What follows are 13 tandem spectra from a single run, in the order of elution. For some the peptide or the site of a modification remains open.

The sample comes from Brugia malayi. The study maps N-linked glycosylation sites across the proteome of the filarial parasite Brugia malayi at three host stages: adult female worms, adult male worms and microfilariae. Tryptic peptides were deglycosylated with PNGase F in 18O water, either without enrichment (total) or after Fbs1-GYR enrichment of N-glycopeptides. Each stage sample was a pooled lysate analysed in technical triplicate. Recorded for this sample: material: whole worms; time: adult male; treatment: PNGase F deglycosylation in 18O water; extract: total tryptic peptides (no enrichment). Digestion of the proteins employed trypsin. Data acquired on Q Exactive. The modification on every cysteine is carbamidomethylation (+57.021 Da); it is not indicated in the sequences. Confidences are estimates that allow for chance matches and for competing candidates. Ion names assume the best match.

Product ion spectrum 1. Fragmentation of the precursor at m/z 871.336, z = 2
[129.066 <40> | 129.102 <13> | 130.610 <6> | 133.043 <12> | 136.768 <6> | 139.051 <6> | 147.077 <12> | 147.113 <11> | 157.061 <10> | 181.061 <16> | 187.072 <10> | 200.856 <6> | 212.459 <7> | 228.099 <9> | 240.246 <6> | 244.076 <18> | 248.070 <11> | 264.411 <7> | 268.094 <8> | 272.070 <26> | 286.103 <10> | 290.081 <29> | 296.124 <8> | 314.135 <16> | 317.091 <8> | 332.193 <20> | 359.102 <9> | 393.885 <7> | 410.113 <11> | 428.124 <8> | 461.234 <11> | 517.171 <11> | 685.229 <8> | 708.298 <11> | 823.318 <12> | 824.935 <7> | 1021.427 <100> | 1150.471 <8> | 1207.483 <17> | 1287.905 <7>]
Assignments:
* 129.066 = internal AG
* 129.102 = y_1-H2O
* 133.043 = C(cam) immonium
* 147.113 = y_1
* 187.072 = internal GE
* 248.070 = internal CS
* 272.070 = b_2-H2O
* 290.081 = b_2
* 296.124 = internal PTD-H2O
* 314.135 = internal PTD
* 332.193 = y_3
* 359.102 = b_3-H2O
* 461.234 = y_4
* 517.171 = b_5-H2O
* 708.298 = y_6
* 823.318 = y_7
* 1021.427 = y_9
* 1150.471 = y_10
* 1207.483 = y_11
Ranking:
#1 ECSSAGEPTDSCEGQK, 99%
Calculated mass: 1740.6567 Da
Matched intensity: 67%
Species: Brugia malayi
Order taken from the database: E1-C2, S3-A5, P8-T9, S11-C12, G14-Q15

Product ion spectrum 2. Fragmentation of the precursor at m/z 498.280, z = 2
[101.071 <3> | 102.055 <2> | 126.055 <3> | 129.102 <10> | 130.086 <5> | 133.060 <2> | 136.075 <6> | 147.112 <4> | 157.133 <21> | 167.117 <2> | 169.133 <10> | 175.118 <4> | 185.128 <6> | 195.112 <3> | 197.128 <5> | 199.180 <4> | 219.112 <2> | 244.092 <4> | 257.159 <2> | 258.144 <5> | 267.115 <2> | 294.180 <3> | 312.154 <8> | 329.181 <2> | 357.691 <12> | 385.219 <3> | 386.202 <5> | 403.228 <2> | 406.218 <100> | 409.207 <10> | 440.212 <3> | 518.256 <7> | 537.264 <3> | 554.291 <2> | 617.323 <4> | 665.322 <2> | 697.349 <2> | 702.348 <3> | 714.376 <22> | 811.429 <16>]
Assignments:
* 101.071 = Q immonium
* 129.102 = y_1-H2O
* 130.086 = y_1-NH3
* 147.112 = y_1
* 157.133 = a_2
* 167.117 = b_2-H2O
* 169.133 = internal PV-CO
* 185.128 = b_2
* 195.112 = internal PP
* 197.128 = internal PV
* 244.092 = internal DQ
* 257.159 = y_2-H2O
* 258.144 = y_2-NH3
* 294.180 = internal PPV
* 312.154 = internal PVD
* 357.691 = y_6(2+)
* 385.219 = y_3-H2O
* 386.202 = y_3-NH3
* 403.228 = y_3
* 406.218 = y_7(2+)
* 409.207 = internal PPVD
* 440.212 = internal PVDQ
* 518.256 = y_4
* 537.264 = internal PPVDQ
* 617.323 = y_5
* 665.322 = internal PPVDQQ
* 697.349 = y_6-NH3
* 714.376 = y_6
* 811.429 = y_7
Ranking:
#1 ALPPVDQQK, 99%
Calculated mass: 994.5447 Da
Matched intensity: 90%
Species: Brugia malayi
Order taken from the database: A1-L2

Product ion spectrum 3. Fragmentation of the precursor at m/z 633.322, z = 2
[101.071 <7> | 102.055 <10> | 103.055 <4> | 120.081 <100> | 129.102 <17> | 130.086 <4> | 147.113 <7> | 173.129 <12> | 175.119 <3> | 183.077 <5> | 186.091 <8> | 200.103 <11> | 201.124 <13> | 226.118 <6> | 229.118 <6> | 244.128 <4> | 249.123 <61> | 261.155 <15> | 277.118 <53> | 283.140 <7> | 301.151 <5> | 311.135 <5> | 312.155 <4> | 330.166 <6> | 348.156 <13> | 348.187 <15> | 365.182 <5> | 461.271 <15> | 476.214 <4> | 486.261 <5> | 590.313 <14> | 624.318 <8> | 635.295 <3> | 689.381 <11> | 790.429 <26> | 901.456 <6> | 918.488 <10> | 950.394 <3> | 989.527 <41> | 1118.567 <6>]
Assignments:
* 101.071 = Q immonium
* 102.055 = E immonium
* 120.081 = F immonium
* 129.102 = y_1-H2O
* 130.086 = y_1-NH3
* 147.113 = y_1
* 173.129 = internal TV-CO
* 200.103 = internal AQ
* 201.124 = internal TV
* 229.118 = internal VE
* 244.128 = y_2-NH3
* 249.123 = a_2
* 261.155 = y_2
* 277.118 = b_2
* 283.140 = internal AQT-H2O
* 301.151 = internal AQT
* 312.155 = internal TVE-H2O
* 330.166 = internal TVE
* 348.156 = b_3
* 348.187 = y_3
* 461.271 = y_4
* 476.214 = b_4
* 486.261 = y_9-H2O(2+)
* 590.313 = y_5
* 624.318 = prec-H2O(2+)
* 689.381 = y_6
* 790.429 = y_7
* 901.456 = y_8-NH3
* 918.488 = y_8
* 989.527 = y_9
* 1118.567 = y_10
Ranking:
#1 FEAQTVELSNK, 99%
Calculated mass: 1264.6299 Da
Matched intensity: 92%
Order taken from the database: none

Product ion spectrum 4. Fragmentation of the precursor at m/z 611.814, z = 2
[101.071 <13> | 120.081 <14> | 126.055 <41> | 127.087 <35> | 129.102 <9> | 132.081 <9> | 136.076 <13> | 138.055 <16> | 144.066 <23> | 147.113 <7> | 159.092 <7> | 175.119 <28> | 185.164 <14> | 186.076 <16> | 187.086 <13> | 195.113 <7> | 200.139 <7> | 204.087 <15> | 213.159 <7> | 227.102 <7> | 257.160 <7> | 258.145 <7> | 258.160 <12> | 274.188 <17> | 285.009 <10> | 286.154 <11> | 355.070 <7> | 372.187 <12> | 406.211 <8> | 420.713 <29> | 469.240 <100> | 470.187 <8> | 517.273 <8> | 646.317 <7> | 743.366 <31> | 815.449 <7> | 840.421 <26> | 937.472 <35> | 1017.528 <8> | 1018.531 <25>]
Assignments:
* 159.092 = W immonium
* 175.119 = y_1
* 195.113 = internal PP
* 227.102 = internal PE
* 257.160 = y_2-NH3
* 258.160 = a_2
* 274.188 = y_2
* 286.154 = b_2
* 372.187 = y_6(2+)
* 420.713 = y_7(2+)
* 469.240 = y_8(2+)
* 470.187 = internal PENE
* 517.273 = y_4
* 646.317 = y_5
* 743.366 = y_6
* 840.421 = y_7
* 937.472 = y_8
Ranking:
#1 VWPPPENEVR, 99%
Calculated mass: 1221.6142 Da
Matched intensity: 52%
Species: Brugia malayi
Order taken from the database: V1-W2, N7-E8

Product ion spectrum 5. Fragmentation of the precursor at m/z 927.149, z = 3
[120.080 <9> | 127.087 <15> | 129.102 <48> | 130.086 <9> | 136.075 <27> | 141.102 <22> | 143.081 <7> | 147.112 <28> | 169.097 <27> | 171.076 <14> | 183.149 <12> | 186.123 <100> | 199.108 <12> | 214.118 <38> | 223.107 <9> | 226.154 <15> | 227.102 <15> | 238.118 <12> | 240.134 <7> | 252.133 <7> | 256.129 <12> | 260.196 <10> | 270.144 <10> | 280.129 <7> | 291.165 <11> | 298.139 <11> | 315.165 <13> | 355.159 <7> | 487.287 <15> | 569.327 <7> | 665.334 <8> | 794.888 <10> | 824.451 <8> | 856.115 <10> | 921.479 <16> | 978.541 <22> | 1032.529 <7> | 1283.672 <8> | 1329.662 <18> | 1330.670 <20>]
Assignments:
* 129.102 = y_1-H2O
* 130.086 = y_1-NH3
* 136.075 = Y immonium
* 147.112 = y_1
* 186.123 = a_2
* 214.118 = b_2
* 226.154 = internal KP
* 260.196 = y_2
* 298.139 = b_3-NH3
* 315.165 = b_3
* 794.888 = b_14(2+)
* 856.115 = y_24(3+)
* 921.479 = prec-NH3(3+)
* 978.541 = y_10
* 1283.672 = y_24(2+)
Ranking:
#1 NVTSYDEKPKPITDNVGSTSSTVVIK, 60%

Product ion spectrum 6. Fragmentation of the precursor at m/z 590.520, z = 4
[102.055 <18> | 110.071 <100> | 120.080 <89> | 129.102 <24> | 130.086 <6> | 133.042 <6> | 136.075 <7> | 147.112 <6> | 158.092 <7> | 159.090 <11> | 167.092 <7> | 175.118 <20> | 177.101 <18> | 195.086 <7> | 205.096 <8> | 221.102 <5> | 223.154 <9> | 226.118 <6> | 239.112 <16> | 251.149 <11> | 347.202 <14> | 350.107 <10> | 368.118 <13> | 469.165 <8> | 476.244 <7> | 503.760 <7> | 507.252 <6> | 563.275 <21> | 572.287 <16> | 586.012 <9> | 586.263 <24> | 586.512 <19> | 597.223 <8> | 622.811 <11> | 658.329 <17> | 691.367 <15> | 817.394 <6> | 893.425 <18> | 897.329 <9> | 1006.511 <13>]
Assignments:
* 102.055 = E immonium
* 110.071 = H immonium
* 120.080 = F immonium
* 158.092 = y_1-NH3
* 175.118 = y_1
* 177.101 = internal GF-CO
* 205.096 = internal GF
* 221.102 = internal HT-H2O
* 223.154 = internal HL-CO
* 239.112 = internal HT
* 251.149 = internal HL
* 347.202 = y_3
* 350.107 = b_3-H2O
* 368.118 = b_3
* 469.165 = b_4
* 476.244 = y_4
* 503.760 = y_9(2+)
* 507.252 = y_14(3+)
* 563.275 = y_5
* 572.287 = y_10(2+)
* 586.012 = prec-H2O(4+)
* 586.263 = prec-NH3(4+)
* 586.512 = prec-NH3(4+)+i
* 597.223 = b_5
* 622.811 = y_11(2+)
* 658.329 = y_12(2+)
* 691.367 = y_6
* 817.394 = y_16(2+)
* 893.425 = y_8
* 897.329 = b_9
* 1006.511 = y_9
Ranking:
#1 DDHTQEGGGFATHLSDKSEATR, 99%
Calculated mass: 2358.0472 Da
Matched intensity: 87%
Species: Brugia malayi
Order taken from the database: D1-H3, S15-D16, A20-T21

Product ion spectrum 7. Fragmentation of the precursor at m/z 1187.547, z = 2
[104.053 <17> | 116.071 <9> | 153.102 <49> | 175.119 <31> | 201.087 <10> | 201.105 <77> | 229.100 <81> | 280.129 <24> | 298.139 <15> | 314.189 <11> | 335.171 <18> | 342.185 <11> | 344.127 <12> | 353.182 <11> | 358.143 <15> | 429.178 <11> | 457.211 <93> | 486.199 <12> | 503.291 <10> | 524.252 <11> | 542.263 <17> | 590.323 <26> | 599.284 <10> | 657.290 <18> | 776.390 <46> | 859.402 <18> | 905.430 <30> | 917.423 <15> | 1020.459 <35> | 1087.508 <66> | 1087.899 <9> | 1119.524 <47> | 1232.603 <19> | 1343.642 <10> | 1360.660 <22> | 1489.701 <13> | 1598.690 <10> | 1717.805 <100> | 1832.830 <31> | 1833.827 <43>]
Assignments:
* 104.053 = M immonium
* 175.119 = y_1
* 201.087 = b_2
* 201.105 = internal PM-CO
* 229.100 = internal PM
* 280.129 = b_3-H2O
* 298.139 = b_3
* 342.185 = internal PMI
* 344.127 = internal DPM
* 358.143 = internal PME
* 429.178 = b_4
* 457.211 = internal PMID
* 486.199 = internal PMEQ
* 503.291 = y_4
* 524.252 = b_5-H2O
* 542.263 = b_5
* 590.323 = y_5
* 599.284 = internal PMEQI
* 657.290 = b_6
* 776.390 = y_7
* 859.402 = y_15(2+)
* 905.430 = y_8
* 1020.459 = y_9
* 1087.508 = y_19(2+)
* 1119.524 = y_10
* 1232.603 = y_11
* 1343.642 = y_12-NH3
* 1360.660 = y_12
* 1489.701 = y_13
* 1598.690 = b_14
* 1717.805 = y_15
* 1832.830 = y_16
* 1833.827 = y_16+i
Ranking:
#1 EAPMIDPMEQIVDEGESSQIR, 99%
Calculated mass: 2373.0828 Da
Matched intensity: 89%
Species: Brugia malayi
Order taken from the database: E1-A2, P7-M8, G15-E16, S18-I20

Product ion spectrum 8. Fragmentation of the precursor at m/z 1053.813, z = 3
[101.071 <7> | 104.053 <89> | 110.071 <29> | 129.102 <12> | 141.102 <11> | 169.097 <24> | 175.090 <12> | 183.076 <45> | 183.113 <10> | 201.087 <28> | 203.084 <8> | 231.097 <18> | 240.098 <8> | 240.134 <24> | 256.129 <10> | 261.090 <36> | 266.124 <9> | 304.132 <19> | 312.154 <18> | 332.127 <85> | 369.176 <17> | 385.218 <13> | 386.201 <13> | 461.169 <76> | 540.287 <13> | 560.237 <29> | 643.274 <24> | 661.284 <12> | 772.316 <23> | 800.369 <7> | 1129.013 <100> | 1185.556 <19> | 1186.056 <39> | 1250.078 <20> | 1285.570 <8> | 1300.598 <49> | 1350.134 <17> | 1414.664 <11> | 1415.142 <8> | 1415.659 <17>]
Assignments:
* 101.071 = Q immonium
* 104.053 = M immonium
* 110.071 = H immonium
* 129.102 = y_1-H2O
* 141.102 = internal PA-CO
* 169.097 = internal PA
* 175.090 = internal AM-CO
* 183.076 = b_2-H2O
* 201.087 = b_2
* 203.084 = internal AM
* 231.097 = internal TE
* 240.134 = internal PAA
* 261.090 = internal ME
* 266.124 = internal HQ
* 304.132 = a_3
* 332.127 = b_3
* 369.176 = internal PAAE
* 385.218 = y_3-H2O
* 386.201 = y_3-NH3
* 461.169 = b_4
* 540.287 = y_4
* 560.237 = b_5
* 643.274 = b_6-H2O
* 661.284 = b_6
* 772.316 = b_7-H2O
* 800.369 = y_6
* 1129.013 = y_19(2+)
* 1185.556 = y_20(2+)
* 1186.056 = y_20(2+)+i
* 1250.078 = y_21(2+)
* 1285.570 = y_10
* 1300.598 = y_22(2+)
* 1350.134 = y_23(2+)
* 1414.664 = y_24(2+)
Ranking:
#1 (ac)-SAMEVTEIPAAESEQMKEQVEEMHQQK, 90%
Calculated mass: 3158.4206 Da
Matched intensity: 93%
Species: Brugia malayi
Order taken from the database: S1-A2, P9-K17, E18-E21, E22-M23, H24-K27

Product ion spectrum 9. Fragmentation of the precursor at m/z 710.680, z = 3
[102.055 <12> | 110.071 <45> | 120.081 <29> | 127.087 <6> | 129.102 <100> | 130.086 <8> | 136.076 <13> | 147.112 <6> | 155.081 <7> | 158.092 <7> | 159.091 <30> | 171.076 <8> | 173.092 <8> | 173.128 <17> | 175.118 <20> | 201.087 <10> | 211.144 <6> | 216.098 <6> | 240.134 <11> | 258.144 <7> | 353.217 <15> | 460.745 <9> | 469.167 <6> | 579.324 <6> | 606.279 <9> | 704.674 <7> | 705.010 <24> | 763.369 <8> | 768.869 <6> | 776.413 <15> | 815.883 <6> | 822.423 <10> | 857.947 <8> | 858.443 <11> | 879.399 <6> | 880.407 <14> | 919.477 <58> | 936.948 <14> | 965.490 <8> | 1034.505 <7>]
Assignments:
* 102.055 = a_1
* 110.071 = H immonium
* 127.087 = internal PG-CO
* 136.076 = Y immonium
* 155.081 = internal PG
* 158.092 = y_1-NH3
* 159.091 = W immonium
* 175.118 = y_1
* 240.134 = b_2-H2O
* 258.144 = b_2
* 353.217 = b_3-H2O
* 469.167 = internal ESDH
* 579.324 = y_4
* 606.279 = b_10(2+)
* 704.674 = prec-H2O(3+)
* 705.010 = prec-NH3(3+)
* 763.369 = y_12-H2O(2+)
* 815.883 = y_13(2+)
* 822.423 = y_6
* 880.407 = y_14(2+)
* 919.477 = y_7
* 936.948 = y_15(2+)
* 1034.505 = y_8
Ranking:
#1 (ac)-SKLESDHEKDPGWQYLR, 99%
Calculated mass: 2129.0178 Da
Matched intensity: 57%
Order taken from the database: S1-K2, S5-K9, G12-W13, Q14-L16

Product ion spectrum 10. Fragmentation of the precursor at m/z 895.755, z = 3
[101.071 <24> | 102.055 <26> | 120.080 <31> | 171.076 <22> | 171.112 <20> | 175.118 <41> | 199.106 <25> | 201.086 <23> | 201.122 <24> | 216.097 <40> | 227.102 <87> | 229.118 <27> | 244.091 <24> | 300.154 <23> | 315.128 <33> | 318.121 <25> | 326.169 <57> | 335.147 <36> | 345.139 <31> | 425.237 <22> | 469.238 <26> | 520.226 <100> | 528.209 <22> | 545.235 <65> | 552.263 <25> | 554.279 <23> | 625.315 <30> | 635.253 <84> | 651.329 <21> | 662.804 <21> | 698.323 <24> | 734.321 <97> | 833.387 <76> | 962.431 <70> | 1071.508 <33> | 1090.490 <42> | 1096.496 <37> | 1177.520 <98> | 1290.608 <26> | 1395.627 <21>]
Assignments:
* 101.071 = Q immonium
* 102.055 = E immonium
* 171.112 = b_2
* 175.118 = y_1
* 199.106 = internal PE-CO
* 201.086 = internal AE
* 201.122 = internal IS
* 216.097 = internal SQ
* 227.102 = internal PE
* 229.118 = internal EV
* 244.091 = internal EN
* 300.154 = b_3
* 315.128 = internal AEN
* 318.121 = y_2-NH3
* 326.169 = internal PEV
* 335.147 = y_2
* 345.139 = internal SQE
* 425.237 = internal PEVV
* 520.226 = y_4
* 528.209 = b_5-NH3
* 545.235 = b_5
* 552.263 = internal PEPEV
* 554.279 = internal PEVVE
* 625.315 = internal PEVVEA
* 635.253 = y_5
* 651.329 = internal PEPEVV
* 734.321 = y_6
* 833.387 = y_7
* 962.431 = y_8
* 1090.490 = y_9
* 1096.496 = b_10
* 1177.520 = y_10
* 1290.608 = y_11
* 1395.627 = b_13
Ranking:
#1 VAENMPEPEVVEAISQEVVDNACR, 99%
Calculated mass: 2684.2422 Da
Matched intensity: 90%
Species: Brugia malayi
Order taken from the database: V1-A2, N4-M5, P6-V10, V11-A13, N21-A22

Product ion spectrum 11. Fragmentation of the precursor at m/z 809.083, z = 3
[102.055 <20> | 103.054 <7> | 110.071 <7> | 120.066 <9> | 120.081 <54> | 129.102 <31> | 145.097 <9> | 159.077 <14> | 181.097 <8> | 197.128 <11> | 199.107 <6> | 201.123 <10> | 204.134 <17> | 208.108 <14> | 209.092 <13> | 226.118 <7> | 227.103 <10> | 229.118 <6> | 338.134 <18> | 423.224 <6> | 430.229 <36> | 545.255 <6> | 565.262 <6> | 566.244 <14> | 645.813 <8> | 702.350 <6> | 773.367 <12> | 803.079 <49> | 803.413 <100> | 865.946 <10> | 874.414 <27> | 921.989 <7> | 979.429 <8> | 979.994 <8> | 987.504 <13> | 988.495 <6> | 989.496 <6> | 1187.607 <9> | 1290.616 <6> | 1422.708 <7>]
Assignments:
* 102.055 = E immonium
* 129.102 = y_1-H2O
* 199.107 = internal PE-CO
* 201.123 = internal IS
* 204.134 = y_2
* 208.108 = b_2-H2O
* 209.092 = b_2-NH3
* 226.118 = b_2
* 227.103 = internal PE
* 229.118 = internal ID
* 338.134 = b_3-NH3
* 430.229 = y_4
* 545.255 = y_5
* 565.262 = b_5-H2O
* 566.244 = b_5-NH3
* 773.367 = y_7
* 803.079 = prec-H2O(3+)
* 803.413 = prec-NH3(3+)
* 874.414 = y_8
* 921.989 = y_17(2+)
* 979.429 = b_9-H2O
* 987.504 = y_9
* 989.496 = b_18-H2O(2+)
* 1187.607 = y_11
Ranking:
#1 QPEIDLGEDKISLLTDLDPEGK, 90%
Calculated mass: 2424.2272 Da
Matched intensity: 72%
Species: Brugia malayi
Order taken from the database: Q1-P2, E3-D5, L6-I11, S12-L13, D16-L17, P19-E20, G21-K22

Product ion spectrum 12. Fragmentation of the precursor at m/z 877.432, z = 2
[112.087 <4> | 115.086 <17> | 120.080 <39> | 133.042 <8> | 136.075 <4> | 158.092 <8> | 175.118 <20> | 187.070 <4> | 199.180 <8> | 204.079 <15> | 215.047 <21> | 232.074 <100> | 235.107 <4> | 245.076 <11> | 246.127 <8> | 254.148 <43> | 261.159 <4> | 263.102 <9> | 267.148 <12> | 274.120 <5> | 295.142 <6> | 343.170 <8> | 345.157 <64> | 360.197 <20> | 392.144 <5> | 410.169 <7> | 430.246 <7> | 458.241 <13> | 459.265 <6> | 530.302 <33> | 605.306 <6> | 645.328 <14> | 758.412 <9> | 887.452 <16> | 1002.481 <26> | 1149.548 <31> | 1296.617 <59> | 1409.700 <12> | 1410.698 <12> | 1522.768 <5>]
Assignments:
* 112.087 = R-NH3 immonium
* 120.080 = F immonium
* 133.042 = C(cam) immonium
* 158.092 = y_1-NH3
* 175.118 = y_1
* 187.070 = internal DA
* 204.079 = a_2
* 232.074 = b_2
* 235.107 = internal FD-CO
* 245.076 = internal DE
* 246.127 = internal CL-CO
* 261.159 = internal IF
* 263.102 = internal FD
* 267.148 = internal FF-CO
* 274.120 = internal CL
* 295.142 = internal FF
* 343.170 = y_4-NH3
* 345.157 = b_3
* 360.197 = y_4
* 392.144 = internal FDE
* 410.169 = internal FFD
* 430.246 = a_4
* 458.241 = b_4
* 459.265 = y_5
* 530.302 = y_6
* 605.306 = b_5
* 645.328 = y_7
* 758.412 = y_8
* 887.452 = y_9
* 1002.481 = y_10
* 1149.548 = y_11
* 1296.617 = y_12
* 1409.700 = y_13
* 1410.698 = y_13+i
Ranking:
#1 ACLIFFDEIDAVGGAR, 99%
Calculated mass: 1752.8505 Da
Matched intensity: 86%
Species: Brugia malayi
Order taken from the database: A1-C2, G13-A15

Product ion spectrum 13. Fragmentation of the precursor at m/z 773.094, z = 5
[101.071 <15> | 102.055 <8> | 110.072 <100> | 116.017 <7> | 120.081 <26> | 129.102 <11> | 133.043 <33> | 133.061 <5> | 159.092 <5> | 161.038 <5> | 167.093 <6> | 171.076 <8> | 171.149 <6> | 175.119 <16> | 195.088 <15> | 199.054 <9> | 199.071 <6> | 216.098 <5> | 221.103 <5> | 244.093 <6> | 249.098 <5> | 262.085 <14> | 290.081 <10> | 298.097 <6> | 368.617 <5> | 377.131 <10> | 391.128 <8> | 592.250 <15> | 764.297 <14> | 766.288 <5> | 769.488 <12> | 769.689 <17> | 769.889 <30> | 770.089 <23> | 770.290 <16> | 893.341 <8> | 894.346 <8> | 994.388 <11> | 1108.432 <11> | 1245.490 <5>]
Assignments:
* 101.071 = Q immonium
* 102.055 = E immonium
* 110.072 = H immonium
* 120.081 = F immonium
* 133.043 = a_1
* 167.093 = internal HG-CO
* 175.119 = y_1
* 195.088 = internal HG
* 216.098 = internal SQ
* 244.093 = internal DQ
* 262.085 = a_2
* 290.081 = b_2
* 298.097 = internal CH
* 391.128 = b_6(2+)
* 592.250 = y_4
* 764.297 = y_6
* 769.488 = prec-H2O(5+)
* 769.689 = prec-NH3(5+)
* 769.889 = prec-NH3(5+)+i
* 770.089 = prec-NH3(5+)+2i
* 770.290 = prec-NH3(5+)+3i
* 893.341 = y_7
* 894.346 = y_7+i
* 994.388 = y_8
* 1108.432 = y_9
* 1245.490 = y_10
Ranking:
#1 CECHGHASQCDKEHGFCLDCQHNTEGDQCER, 90%
Calculated mass: 3860.4297 Da
Matched intensity: 83%
Order taken from the database: C1-E2, C3-H6, A7-Q21, G26-D27, Q28-E30